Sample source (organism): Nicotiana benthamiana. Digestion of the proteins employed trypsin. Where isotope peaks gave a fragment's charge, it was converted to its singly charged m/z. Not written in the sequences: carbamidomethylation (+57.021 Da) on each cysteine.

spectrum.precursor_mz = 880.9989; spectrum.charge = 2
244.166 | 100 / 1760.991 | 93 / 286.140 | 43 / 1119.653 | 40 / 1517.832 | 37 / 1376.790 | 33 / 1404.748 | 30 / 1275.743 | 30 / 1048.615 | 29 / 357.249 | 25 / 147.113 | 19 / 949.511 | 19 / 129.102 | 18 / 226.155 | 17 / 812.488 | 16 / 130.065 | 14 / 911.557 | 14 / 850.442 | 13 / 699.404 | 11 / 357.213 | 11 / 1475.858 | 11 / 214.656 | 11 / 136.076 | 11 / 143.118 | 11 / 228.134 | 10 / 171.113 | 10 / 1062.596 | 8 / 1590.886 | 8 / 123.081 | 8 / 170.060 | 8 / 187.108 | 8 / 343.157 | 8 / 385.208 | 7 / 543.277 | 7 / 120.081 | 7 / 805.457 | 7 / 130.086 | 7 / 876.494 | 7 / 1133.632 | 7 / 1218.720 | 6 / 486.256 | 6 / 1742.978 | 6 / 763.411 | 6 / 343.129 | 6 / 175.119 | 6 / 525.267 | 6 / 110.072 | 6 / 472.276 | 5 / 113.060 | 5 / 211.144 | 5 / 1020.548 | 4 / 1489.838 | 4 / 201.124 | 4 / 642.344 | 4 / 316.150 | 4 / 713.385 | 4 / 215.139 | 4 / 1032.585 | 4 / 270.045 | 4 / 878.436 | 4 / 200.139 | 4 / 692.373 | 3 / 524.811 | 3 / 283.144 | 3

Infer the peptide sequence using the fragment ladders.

Charge 2+ and m/z 880.9989 put the neutral mass of the precursor at 1759.983 Da.

We read the y series from the C-terminus, starting from water plus a proton (19.018):
y1 147.113: +128.095 = K
y2 244.166: +97.053 = P
y3 357.249: +113.083 = L/I
y4 472.276: +115.027 = D
y6 699.404: +227.128 = maybe A + R, or L/I + N, or Q + V; order not shown
y7 812.488: +113.084 = L/I
y8 911.557: +99.069 = V
y9 1048.615: +137.058 = H
y10 1119.653: +71.038 = A
y11 1218.720: +99.067 = V
y12 1275.743: +57.023 = G
y13 1376.790: +101.047 = T
y14 1475.858: +99.068 = V
y15 1590.886: +115.028 = D
What remains between the final y ion and the whole peptide (MH+)? 170.10 = maybe A + V, or G + L/I; order not shown

b ions read from the N-terminal end; the starting point is a proton (1.007):
b2 171.113: +170.106 = maybe A + V, or G + L/I; order not shown
b3 286.140: +115.027 = D
b4 385.208: +99.068 = V
b5 486.256: +101.048 = T
b6 543.277: +57.021 = G
b7 642.344: +99.067 = V
b8 713.385: +71.041 = A
b9 850.442: +137.057 = H
b10 949.511: +99.069 = V
b11 1062.596: +113.085 = L/I
b(n) 1404.748: +342.152 = a stretch of undetermined residues
b(n) 1517.832: +113.084 = L/I
Difference between MH+ less water and the last b ion: 225.15 = maybe K + P; order not shown

From these steps alone: [170.106 Da]DVTGVAHVL[227.128 Da]DLPK. Mass does not tell L from I, so L stands for either.

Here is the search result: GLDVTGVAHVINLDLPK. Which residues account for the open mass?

170.106 = GL (calculated 170.106)
227.128 = NL (calculated 227.127)
Whole peptide: calculated 1759.983 Da, measured 1759.983.

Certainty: 0.99
Fragment ions: 110.072 = immonium H, 129.102 = y1-H2O, 130.086 = y1-NH3, 143.118 = a2, 147.113 = y1, 171.113 = b2, 200.139 = IN-CO internal, 201.124 = VT internal, 211.144 = LP internal, 226.155 = y2-H2O, 228.134 = IN internal, 244.166 = y2, 286.140 = b3, 316.150 = DVT internal, 357.213 = a4, 357.249 = y3, 385.208 = b4, 472.276 = y4, 486.256 = b5, 524.811 = y9^2, 525.267 = b6-H2O, 543.277 = b6, 642.344 = b7, 699.404 = y6, 713.385 = b8, 812.488 = y7, 850.442 = b9, 911.557 = y8, 949.511 = b10, 1048.615 = y9, 1062.596 = b11, 1119.653 = y10, 1218.720 = y11, 1275.743 = y12, 1376.790 = y13, 1404.748 = b14, 1475.858 = y14, 1489.838 = a15, 1517.832 = b15, 1590.886 = y15, 1760.991 = precursor